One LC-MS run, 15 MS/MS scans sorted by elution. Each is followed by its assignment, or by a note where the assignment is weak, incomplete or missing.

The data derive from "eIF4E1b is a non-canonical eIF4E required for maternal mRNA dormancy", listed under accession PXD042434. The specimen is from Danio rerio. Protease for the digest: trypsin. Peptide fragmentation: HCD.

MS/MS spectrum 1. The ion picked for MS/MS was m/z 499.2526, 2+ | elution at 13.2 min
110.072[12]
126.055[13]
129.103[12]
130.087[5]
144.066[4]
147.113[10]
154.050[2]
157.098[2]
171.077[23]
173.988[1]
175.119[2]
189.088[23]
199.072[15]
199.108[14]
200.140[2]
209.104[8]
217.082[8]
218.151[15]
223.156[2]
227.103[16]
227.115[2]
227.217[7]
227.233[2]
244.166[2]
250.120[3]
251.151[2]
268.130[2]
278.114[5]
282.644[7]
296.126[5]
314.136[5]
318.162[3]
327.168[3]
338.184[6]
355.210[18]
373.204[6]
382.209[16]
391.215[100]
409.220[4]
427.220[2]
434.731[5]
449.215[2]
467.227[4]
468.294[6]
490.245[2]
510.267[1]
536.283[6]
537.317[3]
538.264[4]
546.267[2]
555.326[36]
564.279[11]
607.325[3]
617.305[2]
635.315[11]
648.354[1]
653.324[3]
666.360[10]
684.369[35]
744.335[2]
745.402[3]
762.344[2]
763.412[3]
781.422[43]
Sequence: ESPESLHAK [high, 99%]
Residues whose order the peaks leave open: none
Fragment annotation: H immonium at 110.072, y1-H2O at 129.103, y1-NH3 at 130.087, y1 at 147.113, a2 at 189.088, b2-H2O at 199.072, internal PE-CO at 199.108, y2-H2O at 200.140, internal HA at 209.104, b2 at 217.082, y2 at 218.151, internal LH-CO at 223.156, internal PE at 227.103, internal LH at 251.151, b3-H2O at 296.126, b3 at 314.136, y3-NH3 at 338.184, y3 at 355.210, y7-H2O++ at 382.209, y7++ at 391.215, internal SLHA at 409.220, internal PESL at 427.220, y8++ at 434.731, internal ESLH at 467.227, y4 at 468.294, p-H2O++ at 490.245, y5-H2O at 537.317, y5 at 555.326, internal PESLH at 564.279, internal PESLHA at 635.315, y6-H2O at 666.360, y6 at 684.369, b7-H2O at 762.344, y7-H2O at 763.412, y7 at 781.422

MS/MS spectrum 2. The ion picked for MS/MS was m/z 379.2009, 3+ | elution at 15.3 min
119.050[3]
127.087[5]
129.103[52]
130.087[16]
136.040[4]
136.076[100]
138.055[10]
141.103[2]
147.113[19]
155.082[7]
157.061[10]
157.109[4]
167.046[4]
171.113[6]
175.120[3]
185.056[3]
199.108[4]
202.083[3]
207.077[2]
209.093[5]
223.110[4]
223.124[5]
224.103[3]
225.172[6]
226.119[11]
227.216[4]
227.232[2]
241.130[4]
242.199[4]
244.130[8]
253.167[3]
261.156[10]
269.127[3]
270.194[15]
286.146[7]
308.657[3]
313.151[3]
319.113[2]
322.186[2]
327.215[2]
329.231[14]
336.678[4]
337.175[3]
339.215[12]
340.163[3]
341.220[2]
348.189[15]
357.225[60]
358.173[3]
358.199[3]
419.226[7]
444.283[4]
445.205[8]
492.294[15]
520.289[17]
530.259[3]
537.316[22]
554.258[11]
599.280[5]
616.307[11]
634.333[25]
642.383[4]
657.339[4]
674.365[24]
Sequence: no peptide assigned

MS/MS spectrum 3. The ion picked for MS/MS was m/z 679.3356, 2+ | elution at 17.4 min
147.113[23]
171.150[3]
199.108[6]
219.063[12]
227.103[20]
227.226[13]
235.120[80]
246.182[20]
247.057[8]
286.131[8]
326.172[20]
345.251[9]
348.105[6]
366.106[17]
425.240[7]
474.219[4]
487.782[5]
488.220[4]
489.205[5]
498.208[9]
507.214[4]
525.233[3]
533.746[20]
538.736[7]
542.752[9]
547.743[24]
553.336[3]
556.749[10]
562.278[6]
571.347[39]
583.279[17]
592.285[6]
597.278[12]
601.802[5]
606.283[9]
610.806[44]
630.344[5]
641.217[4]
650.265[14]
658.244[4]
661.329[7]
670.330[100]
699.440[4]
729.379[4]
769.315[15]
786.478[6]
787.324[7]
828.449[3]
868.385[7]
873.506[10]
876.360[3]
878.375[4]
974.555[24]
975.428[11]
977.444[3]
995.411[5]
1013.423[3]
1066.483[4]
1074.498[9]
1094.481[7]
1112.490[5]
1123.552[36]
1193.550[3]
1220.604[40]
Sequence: HPC[+45.9877]TSSKPEVVK [fairly high, 90%]
Fragment annotation: y1 at 147.113, internal PE-CO at 199.108, internal PC[+45.9877]-CO at 219.063, internal PE at 227.103, b2 at 235.120, y2 at 246.182, internal PC[+45.9877] at 247.057, internal PEV at 326.172, y3 at 345.251, internal PC[+45.9877]T at 348.105, b3-H2O at 366.106, internal PEVV at 425.240, y9++ at 487.782, b9-H2O++ at 498.208, b9++ at 507.214, b10-H2O++ at 547.743, y5-H2O at 553.336, b10++ at 556.749, y10++ at 562.278, y5 at 571.347, b11-H2O++ at 597.278, y11-H2O++ at 601.802, b11++ at 606.283, y11++ at 610.806, b6-H2O at 641.217, internal PC[+45.9877]TSSK at 650.265, p-H2O++ at 670.330, y6 at 699.440, b7-H2O at 769.315, y7 at 786.478, b7 at 787.324, y8 at 873.506, y9 at 974.555, b9-H2O at 995.411, b9 at 1013.423, b10-H2O at 1094.481, b10 at 1112.490, y10 at 1123.552, b11-H2O at 1193.550, y11 at 1220.604

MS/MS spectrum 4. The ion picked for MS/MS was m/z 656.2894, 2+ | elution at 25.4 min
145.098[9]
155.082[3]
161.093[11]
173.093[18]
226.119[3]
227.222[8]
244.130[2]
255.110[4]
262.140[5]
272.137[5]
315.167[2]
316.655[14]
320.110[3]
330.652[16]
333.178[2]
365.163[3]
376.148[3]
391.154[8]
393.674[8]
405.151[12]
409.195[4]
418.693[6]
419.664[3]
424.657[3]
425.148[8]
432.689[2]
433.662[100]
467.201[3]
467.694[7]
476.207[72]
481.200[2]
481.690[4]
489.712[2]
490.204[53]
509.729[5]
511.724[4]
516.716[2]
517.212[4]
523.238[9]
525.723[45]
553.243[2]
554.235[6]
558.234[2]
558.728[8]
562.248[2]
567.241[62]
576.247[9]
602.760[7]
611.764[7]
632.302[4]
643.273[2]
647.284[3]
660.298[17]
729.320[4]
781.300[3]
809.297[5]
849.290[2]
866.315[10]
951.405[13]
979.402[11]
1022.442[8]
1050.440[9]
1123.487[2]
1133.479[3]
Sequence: DRHNHC[+45.9877]GIATAA [fairly high, 90%]
Fragment annotation: internal AT-CO at 145.098, internal AT-H2O at 155.082, y2 at 161.093, internal AT at 173.093, y3-H2O at 244.130, b2-NH3 at 255.110, y3 at 262.140, b2 at 272.137, y4-H2O at 315.167, internal C[+45.9877]GI at 320.110, y4 at 333.178, b6++ at 405.151, b3 at 409.195, b7-H2O++ at 424.657, b7-NH3++ at 425.148, b7++ at 433.662, b8-H2O++ at 481.200, b8-NH3++ at 481.690, b8++ at 490.204, y10-H2O++ at 511.724, b9-H2O++ at 516.716, b9-NH3++ at 517.212, b4 at 523.238, b9++ at 525.723, b10-H2O++ at 567.241, b10++ at 576.247, b11-H2O++ at 602.760, b11++ at 611.764, a5 at 632.302, b5-NH3 at 643.273, p-H2O++ at 647.284, b5 at 660.298, a6 at 781.300, b6 at 809.297, b7-NH3 at 849.290, b7 at 866.315, a8 at 951.405, b8 at 979.402, a9 at 1022.442, b9 at 1050.440, b10-H2O at 1133.479

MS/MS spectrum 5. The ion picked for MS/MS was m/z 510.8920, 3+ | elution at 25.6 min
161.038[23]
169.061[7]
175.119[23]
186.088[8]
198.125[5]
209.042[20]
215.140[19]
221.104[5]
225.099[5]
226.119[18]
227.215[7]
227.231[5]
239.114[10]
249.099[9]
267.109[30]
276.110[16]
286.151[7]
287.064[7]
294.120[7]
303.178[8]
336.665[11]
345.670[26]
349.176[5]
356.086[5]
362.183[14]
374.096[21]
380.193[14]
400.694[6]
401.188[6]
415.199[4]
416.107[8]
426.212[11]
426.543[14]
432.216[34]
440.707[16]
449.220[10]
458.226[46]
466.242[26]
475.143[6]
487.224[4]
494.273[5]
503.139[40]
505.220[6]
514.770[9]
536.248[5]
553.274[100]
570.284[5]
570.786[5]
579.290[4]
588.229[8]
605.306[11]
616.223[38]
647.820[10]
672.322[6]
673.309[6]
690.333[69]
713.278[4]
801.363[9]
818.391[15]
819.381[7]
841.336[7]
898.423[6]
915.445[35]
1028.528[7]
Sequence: SC[+45.9877]HELPQHSYQR [fairly high, 90%]
Fragment annotation: y1 at 175.119, internal PQ-CO at 198.125, a2 at 209.042, internal HS at 225.099, internal PQ at 226.119, internal HE-CO at 239.114, internal HE-H2O at 249.099, internal HE at 267.109, y2-NH3 at 286.151, internal C[+45.9877]H at 287.064, y2 at 303.178, y5-H2O++ at 336.665, y5++ at 345.670, b3-H2O at 356.086, internal HEL-H2O at 362.183, b3 at 374.096, internal HEL at 380.193, y6-H2O++ at 400.694, y6-NH3++ at 401.188, internal C[+45.9877]HE at 416.107, y10+++ at 432.216, y3-NH3 at 449.220, y7++ at 458.226, y3 at 466.242, a4 at 475.143, b4 at 503.139, p-NH3+++ at 505.220, y8++ at 514.770, y4-NH3 at 536.248, y4 at 553.274, y9-H2O++ at 570.284, y9-H2O++ isotope at 570.786, y9++ at 579.290, a5 at 588.229, b5 at 616.223, y10++ at 647.820, y5-H2O at 672.322, y5-NH3 at 673.309, y5 at 690.333, b6 at 713.278, y6-NH3 at 801.363, y6 at 818.391, b7 at 841.336, y7-NH3 at 898.423, y7 at 915.445, y8 at 1028.528

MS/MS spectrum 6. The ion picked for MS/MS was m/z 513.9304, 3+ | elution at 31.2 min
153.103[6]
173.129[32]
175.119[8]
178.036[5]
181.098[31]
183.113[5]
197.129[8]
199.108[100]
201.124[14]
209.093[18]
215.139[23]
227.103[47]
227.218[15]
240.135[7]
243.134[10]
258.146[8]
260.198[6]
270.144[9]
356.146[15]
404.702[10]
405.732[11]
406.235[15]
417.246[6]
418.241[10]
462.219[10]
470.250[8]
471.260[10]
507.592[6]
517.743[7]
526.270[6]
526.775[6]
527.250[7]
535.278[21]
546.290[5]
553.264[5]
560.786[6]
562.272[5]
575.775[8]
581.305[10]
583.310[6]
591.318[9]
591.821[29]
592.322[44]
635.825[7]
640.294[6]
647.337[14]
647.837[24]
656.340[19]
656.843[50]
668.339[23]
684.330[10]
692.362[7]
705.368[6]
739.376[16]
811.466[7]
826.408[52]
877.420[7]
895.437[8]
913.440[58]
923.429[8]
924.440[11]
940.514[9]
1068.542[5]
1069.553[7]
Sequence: TVS[Dehydrated]PDRNELEAAQK [very low, 25%]; else T[Dehydrated]VSPDRNELEAAQK [very low, 5%]
The doubt is over which residue is modified.
Fragment annotation (first sequence): a2 at 173.129, b2-H2O at 183.113, b2 at 201.124, y2-NH3 at 258.146, b3 at 270.144, y4 at 417.246, y5 at 546.290, b10-H2O++ at 553.264, b10++ at 562.272, y11++ at 635.825

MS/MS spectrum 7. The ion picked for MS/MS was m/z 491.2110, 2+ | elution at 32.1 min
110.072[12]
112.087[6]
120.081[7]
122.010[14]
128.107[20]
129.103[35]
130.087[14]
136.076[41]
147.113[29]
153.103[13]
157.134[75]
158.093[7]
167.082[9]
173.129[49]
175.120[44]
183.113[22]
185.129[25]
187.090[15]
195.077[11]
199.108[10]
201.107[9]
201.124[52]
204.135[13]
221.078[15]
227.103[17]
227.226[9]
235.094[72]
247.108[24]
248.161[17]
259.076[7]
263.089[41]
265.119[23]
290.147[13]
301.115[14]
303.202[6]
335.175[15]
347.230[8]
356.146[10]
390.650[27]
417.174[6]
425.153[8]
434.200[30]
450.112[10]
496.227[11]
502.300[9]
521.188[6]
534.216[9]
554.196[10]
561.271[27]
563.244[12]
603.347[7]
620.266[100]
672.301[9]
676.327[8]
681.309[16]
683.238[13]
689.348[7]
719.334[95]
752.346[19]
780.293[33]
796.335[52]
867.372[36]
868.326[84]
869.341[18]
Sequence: IC[+45.9877]VGESGDR [fairly high, 90%]
Fragment annotation: R-NH3 immonium at 112.087, y1-NH3 at 158.093, y1 at 175.120, a2 at 235.094, b2 at 263.089, y2 at 290.147, y4-NH3 at 417.174, y4 at 434.200, y5 at 563.244, y6 at 620.266, y7 at 719.334, y8 at 868.326

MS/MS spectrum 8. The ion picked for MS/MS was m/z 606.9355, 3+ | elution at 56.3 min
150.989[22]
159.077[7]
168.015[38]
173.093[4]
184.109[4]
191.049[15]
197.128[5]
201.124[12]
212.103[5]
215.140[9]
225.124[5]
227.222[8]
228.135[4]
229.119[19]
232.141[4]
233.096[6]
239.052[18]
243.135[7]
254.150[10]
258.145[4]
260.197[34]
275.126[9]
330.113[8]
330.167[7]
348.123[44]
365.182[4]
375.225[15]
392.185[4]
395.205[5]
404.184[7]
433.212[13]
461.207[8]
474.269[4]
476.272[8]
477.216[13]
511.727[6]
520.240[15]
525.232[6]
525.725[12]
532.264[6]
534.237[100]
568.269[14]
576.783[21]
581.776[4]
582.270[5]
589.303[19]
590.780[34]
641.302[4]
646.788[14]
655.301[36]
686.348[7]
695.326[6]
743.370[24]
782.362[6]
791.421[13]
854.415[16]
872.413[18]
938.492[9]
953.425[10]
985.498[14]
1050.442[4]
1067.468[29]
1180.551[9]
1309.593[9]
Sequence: TGVHHYSGNNIELGTAC[+45.9877] [fairly high, 90%]
Fragment annotation: b2 at 159.077, y1 at 168.015, internal TA at 173.093, internal IE-CO at 215.140, internal IE-H2O at 225.124, internal NI at 228.135, y2 at 239.052, internal IE at 243.135, b3 at 258.145, internal HH at 275.126, b4 at 395.205, b9++ at 477.216, b10-H2O++ at 525.232, b10-NH3++ at 525.725, b5 at 532.264, b10++ at 534.237, b11-H2O++ at 581.776, b11-NH3++ at 582.270, b11++ at 590.780, b12-NH3++ at 646.788, b12++ at 655.301, b6 at 695.326, b7 at 782.362, b9 at 953.425, b10-NH3 at 1050.442, b10 at 1067.468, b11 at 1180.551, b12 at 1309.593

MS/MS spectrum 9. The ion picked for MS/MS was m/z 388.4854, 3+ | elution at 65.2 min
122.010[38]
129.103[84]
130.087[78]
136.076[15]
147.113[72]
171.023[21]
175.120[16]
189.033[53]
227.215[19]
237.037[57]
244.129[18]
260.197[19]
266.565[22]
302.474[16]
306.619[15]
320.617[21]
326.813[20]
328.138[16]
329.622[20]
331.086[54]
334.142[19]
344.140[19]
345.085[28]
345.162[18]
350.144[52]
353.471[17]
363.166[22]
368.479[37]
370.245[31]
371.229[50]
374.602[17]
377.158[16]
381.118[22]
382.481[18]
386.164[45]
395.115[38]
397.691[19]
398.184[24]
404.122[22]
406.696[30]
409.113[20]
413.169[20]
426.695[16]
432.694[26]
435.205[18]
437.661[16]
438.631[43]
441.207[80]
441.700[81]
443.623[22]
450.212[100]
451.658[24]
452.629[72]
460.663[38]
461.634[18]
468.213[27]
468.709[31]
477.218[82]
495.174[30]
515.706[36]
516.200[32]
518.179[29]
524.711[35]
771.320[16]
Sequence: DC[Methylthio]SAVESQLK with a calcium ion in place of two protons (+37.947 Da) (unlocalised) [low, 40%]
Fragment annotation: y1-H2O at 129.103, y1-NH3 at 130.087, y1 at 147.113, a2 at 237.037, y2 at 260.197, y9+++ at 350.144, y3-H2O at 370.245, y3-NH3 at 371.229, p-H2O+++ at 382.481, y7-H2O++ at 397.691, y7-NH3++ at 398.184, y7++ at 406.696, y8-H2O++ at 441.207, y8-NH3++ at 441.700, y8++ at 450.212, y9-H2O++ at 515.706, y9-NH3++ at 516.200, y9++ at 524.711

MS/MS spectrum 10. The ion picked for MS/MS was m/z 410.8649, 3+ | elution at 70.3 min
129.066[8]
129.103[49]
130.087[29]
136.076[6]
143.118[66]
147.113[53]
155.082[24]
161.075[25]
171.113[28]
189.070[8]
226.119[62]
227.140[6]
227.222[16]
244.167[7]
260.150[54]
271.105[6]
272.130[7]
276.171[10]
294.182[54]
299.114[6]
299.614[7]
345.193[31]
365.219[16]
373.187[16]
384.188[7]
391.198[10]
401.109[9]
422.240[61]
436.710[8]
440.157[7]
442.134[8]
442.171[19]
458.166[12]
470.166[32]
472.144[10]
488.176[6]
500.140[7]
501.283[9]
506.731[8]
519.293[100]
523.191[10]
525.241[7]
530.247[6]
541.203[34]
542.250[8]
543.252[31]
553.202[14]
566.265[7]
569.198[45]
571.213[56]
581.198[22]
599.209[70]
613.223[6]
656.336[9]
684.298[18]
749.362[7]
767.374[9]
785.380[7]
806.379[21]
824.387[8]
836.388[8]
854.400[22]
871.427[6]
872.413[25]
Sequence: VAGMSELPGAFK plus an aluminium ion in place of three protons (+23.958 Da), site not determined [fairly high, 90%]
Fragment annotation: internal AG at 129.066, y1-H2O at 129.103, y1-NH3 at 130.087, a2 at 143.118, y1 at 147.113, internal PG at 155.082, internal GM-CO at 161.075, b2 at 171.113, internal GM at 189.070, internal PGA at 226.119, y5++ at 260.150, y2-H2O at 276.171, y2 at 294.182, y3 at 365.219, internal PGAF at 373.187, y7-H2O++ at 384.188, y4 at 422.240, y8++ at 436.710, y5 at 519.293, y11++ at 566.265, a6 at 571.213, b6-H2O at 581.198, b6 at 599.209, y7-H2O at 767.374, y7 at 785.380, y8-H2O at 854.400, y8 at 872.413

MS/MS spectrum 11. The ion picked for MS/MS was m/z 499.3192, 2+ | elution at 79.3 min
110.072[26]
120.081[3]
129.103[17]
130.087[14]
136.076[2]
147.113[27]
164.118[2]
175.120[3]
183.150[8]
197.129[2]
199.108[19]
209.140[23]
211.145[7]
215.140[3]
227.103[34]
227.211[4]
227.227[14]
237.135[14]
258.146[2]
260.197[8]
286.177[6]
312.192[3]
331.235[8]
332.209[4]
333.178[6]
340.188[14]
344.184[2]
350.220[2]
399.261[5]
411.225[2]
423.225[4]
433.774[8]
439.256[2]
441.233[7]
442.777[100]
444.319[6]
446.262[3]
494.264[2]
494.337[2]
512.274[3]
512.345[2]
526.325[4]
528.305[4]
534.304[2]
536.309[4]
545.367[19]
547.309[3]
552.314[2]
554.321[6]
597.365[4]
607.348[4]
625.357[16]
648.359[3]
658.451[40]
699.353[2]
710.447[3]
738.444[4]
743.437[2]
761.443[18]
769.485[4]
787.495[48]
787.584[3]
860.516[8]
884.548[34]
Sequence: IPEITLALK [high, 99%]
Residues whose order the peaks leave open: none
Fragment annotation: y1-H2O at 129.103, y1-NH3 at 130.087, y1 at 147.113, a2 at 183.150, internal IT-H2O at 197.129, internal PE-CO at 199.108, b2 at 211.145, internal IT at 215.140, internal PE at 227.103, y2 at 260.197, internal TLA at 286.177, a3 at 312.192, y3 at 331.235, b3 at 340.188, internal EIT at 344.184, internal ITLA at 399.261, y8-H2O++ at 433.774, internal PEIT at 441.233, y8++ at 442.777, y4 at 444.319, a5 at 526.325, b5-H2O at 536.309, y5 at 545.367, b5 at 554.321, internal PEITLA at 625.357, y6 at 658.451, a7 at 710.447, b7 at 738.444, y7-H2O at 769.485, y7 at 787.495, y8 at 884.548

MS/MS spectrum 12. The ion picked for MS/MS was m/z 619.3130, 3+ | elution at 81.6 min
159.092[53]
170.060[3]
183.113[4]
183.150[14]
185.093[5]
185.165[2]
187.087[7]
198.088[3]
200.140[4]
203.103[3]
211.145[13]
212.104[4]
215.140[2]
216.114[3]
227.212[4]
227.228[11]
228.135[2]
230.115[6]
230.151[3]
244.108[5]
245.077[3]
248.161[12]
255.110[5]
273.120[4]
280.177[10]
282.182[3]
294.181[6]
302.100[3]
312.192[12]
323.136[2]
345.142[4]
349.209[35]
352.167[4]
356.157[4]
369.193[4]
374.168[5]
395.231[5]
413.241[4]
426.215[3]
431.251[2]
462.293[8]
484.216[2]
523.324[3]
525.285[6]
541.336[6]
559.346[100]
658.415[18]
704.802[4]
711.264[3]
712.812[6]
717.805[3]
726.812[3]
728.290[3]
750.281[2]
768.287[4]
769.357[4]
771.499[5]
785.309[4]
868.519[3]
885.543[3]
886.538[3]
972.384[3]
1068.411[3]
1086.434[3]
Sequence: no reliable match

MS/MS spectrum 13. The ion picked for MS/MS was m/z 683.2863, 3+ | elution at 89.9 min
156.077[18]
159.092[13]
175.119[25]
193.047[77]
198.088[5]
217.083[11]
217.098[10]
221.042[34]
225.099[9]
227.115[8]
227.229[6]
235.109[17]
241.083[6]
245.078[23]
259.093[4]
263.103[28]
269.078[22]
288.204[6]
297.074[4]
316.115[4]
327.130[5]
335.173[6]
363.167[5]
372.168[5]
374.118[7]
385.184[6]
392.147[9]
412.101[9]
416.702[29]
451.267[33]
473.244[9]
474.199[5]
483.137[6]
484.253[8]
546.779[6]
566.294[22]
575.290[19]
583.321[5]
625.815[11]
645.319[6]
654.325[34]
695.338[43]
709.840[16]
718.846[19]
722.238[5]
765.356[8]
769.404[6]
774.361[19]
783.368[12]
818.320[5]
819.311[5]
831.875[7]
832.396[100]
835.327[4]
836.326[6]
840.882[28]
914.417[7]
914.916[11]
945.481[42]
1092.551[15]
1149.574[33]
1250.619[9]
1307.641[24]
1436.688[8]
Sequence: AC[+45.9877]FDEEGTGFIHEDYLR [fairly high, 90%]
Fragment annotation: y1 at 175.119, a2 at 193.047, internal DE-CO at 217.083, b2 at 221.042, internal FD-CO at 235.109, internal EE-H2O at 241.083, internal DE at 245.078, internal EE at 259.093, internal FD at 263.103, internal C[+45.9877]F-CO at 269.078, y2 at 288.204, internal C[+45.9877]F at 297.074, internal EEG at 316.115, internal GTGF at 363.167, internal DEE at 374.118, internal FDE at 392.147, internal C[+45.9877]FD at 412.101, y6++ at 416.702, y3 at 451.267, y7++ at 473.244, b4 at 483.137, y8++ at 546.779, y4 at 566.294, y9++ at 575.290, y10++ at 625.815, y11-H2O++ at 645.319, y11++ at 654.325, y5 at 695.338, y12-H2O++ at 709.840, y12++ at 718.846, y13-H2O++ at 774.361, y13++ at 783.368, y14-H2O++ at 831.875, y6 at 832.396, y14++ at 840.882, y15++ at 914.417, y15++ isotope at 914.916, y7 at 945.481, y8 at 1092.551, y9 at 1149.574, y10 at 1250.619, y11 at 1307.641, y12 at 1436.688

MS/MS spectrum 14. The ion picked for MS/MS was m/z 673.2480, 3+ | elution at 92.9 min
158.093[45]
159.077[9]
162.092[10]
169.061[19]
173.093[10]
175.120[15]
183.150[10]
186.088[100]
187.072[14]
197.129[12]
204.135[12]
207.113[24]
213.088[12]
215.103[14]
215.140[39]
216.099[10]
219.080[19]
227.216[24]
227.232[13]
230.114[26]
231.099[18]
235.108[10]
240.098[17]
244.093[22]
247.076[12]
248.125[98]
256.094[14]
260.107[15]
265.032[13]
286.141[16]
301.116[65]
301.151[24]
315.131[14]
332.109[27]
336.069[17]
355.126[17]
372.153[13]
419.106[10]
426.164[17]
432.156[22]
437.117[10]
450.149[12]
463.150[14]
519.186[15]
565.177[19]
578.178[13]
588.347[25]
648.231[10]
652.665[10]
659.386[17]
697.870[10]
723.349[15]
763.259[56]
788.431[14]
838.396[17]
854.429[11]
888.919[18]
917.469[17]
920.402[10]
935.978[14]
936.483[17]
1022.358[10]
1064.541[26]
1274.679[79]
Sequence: NADMSEDMQQDAVDC[+45.9877]ATQ [fairly high, 90%]
Fragment annotation: a2 at 158.093, b2-NH3 at 169.061, b2 at 186.088, y2-H2O at 230.114, y2-NH3 at 231.099, y2 at 248.125, internal DAV at 286.141, b3 at 301.116, y3-H2O at 301.151, internal QDA at 315.131, internal SED at 332.109, internal DC[+45.9877]A at 336.069, internal QQD at 372.153, b4 at 432.156, internal DC[+45.9877]AT at 437.117, y4-H2O at 450.149, internal DMSE at 463.150, b5 at 519.186, y5-H2O at 565.177, b6 at 648.231, b7 at 763.259, b9 at 1022.358

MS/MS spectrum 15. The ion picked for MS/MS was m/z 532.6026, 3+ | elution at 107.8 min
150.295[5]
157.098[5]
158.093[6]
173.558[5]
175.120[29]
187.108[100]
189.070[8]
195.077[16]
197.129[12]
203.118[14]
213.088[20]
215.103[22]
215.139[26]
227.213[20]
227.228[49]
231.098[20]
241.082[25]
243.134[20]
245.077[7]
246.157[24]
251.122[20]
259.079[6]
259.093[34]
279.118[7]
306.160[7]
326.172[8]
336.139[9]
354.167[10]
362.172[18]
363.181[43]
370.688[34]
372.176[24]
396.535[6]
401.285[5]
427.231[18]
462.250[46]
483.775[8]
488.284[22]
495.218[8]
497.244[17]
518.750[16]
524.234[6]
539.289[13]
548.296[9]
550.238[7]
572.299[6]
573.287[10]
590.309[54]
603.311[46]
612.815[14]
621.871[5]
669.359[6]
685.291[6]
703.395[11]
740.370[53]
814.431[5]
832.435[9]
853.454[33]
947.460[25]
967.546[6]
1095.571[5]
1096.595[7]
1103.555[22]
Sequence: Q[Deamidated]ELEEILHDLEAR [high, 98%]
Residues whose order the peaks leave open: Q1-E2, L10-E11
Fragment annotation: y1-NH3 at 158.093, y1 at 175.120, internal EL-CO at 215.139, a2 at 231.098, b2-H2O at 241.082, internal EL at 243.134, y2 at 246.157, b2 at 259.093, b3-H2O at 354.167, y6-NH3++ at 362.172, y6++ at 370.688, b3 at 372.176, y7++ at 427.231, y8++ at 483.775, y4 at 488.284, internal HDLE at 495.218, b8++ at 497.244, y9-H2O++ at 539.289, y9++ at 548.296, y5 at 603.311, y10++ at 612.815, y11++ at 669.359, y6 at 740.370, y7 at 853.454, y9 at 1095.571